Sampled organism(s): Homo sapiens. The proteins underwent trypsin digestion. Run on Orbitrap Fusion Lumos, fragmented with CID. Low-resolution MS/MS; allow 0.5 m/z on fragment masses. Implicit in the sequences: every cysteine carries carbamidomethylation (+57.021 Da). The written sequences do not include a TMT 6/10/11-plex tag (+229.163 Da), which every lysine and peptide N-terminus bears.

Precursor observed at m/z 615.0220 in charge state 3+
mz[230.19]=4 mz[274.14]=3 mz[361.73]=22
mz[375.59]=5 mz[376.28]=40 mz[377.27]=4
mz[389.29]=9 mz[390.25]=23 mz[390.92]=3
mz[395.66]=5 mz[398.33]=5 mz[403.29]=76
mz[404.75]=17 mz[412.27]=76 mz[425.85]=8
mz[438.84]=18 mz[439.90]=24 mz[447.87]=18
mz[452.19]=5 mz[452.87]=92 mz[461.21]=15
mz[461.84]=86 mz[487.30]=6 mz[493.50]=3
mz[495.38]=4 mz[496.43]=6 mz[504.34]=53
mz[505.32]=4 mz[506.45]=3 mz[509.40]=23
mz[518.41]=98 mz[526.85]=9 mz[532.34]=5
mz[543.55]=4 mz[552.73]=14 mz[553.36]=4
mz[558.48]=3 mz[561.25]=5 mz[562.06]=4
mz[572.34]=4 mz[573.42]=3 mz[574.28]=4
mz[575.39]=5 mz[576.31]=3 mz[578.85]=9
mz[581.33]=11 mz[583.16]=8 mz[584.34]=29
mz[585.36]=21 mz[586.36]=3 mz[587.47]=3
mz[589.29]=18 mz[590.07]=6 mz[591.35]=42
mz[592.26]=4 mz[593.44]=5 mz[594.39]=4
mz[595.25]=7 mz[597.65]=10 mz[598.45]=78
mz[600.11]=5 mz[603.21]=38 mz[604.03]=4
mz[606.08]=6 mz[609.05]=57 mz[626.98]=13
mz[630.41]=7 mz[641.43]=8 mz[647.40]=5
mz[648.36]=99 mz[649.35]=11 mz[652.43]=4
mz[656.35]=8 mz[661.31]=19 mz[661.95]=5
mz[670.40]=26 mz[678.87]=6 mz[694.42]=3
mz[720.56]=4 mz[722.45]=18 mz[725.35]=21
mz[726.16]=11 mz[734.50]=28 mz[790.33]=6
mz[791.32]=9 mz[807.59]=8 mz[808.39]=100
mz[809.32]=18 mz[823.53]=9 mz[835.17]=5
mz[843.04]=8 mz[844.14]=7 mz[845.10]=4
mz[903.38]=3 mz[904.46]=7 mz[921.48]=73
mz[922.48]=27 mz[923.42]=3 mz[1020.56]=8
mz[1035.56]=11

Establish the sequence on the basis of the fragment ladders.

The precursor sits at m/z 615.0220 with charge 3+, so the neutral mass is 1842.044 Da.

Reading the y ions from the C-terminus, with water plus a proton (19.018) as the start:
y1 376.28: +357.26 = K(+229.16)
y2 504.34: +128.06 = Q
y3 591.35: +87.01 = S
y4 648.36: +57.01 = G
y5 808.39: +160.03 = C(+57.02)
y6 921.48: +113.09 = L/I
y7 1020.56: +99.08 = V
Step from the last y ion to MH+: 822.49 = an unresolved gap

The b-ion series, read from the N-terminus, with a start of 1.007 (one proton):
b? 722.45: +721.44 = an unresolved gap
b? 823.53: +101.08 = T
b? 1035.56: +212.03 = a mass that would fit D + P, or L/I + V

Partial sequence: (721.44 Da)TVLCGSQK. I and L are not distinguished.

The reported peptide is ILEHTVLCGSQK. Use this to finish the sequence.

- [TMT6plex]-ILEH: calculated 721.433, observed 721.44
The peptide's calculated mass is 1842.044 Da.

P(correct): 99%
Identified fragments: y_5 (808.39), y_4 (648.36), b_7++ (518.41), b_8++ (598.45), b_5++ (412.27), y_6 (921.48), parent-H2O+++ (609.05), y_2 (504.34), y_3 (591.35), y_1 (376.28), b_11++ (734.50), b_10++ (670.40), b_7-H2O++ (509.40), b_4++ (361.73), b_11-H2O++ (725.35), b_10-H2O++ (661.31), b_4 (722.45), y_5 M+1 (809.32), b_8-H2O++ (589.29), y_5++ (404.75), y_6++ (461.21), b_9++ (626.98), b_7 (1035.56), y_4 M+1 (649.35), b_5 (823.53), y_7 (1020.56), y_2-NH3 (487.30), y_8++ (561.25), y_1 M+1 (377.27), y_3 M+1 (592.26), y_3-NH3 (574.28), y_2 M+1 (505.32)